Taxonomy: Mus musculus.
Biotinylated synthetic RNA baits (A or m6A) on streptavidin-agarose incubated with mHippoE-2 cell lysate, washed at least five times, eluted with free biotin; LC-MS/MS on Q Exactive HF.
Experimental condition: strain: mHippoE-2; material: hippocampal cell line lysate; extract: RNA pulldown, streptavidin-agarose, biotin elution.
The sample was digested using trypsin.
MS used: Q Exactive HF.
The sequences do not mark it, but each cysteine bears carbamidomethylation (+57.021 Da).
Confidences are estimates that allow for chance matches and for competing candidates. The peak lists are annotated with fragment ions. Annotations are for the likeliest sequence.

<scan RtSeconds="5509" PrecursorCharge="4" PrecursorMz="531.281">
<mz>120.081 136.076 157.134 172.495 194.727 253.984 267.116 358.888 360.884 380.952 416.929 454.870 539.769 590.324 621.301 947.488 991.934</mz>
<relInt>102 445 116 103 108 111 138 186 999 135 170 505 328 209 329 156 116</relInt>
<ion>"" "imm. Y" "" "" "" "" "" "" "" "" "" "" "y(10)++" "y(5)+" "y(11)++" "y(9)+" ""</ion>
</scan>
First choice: SPISVAAAAIYMASQASAEKR
ID confidence: toss-up
Measured neutral mass: 2121.095 Da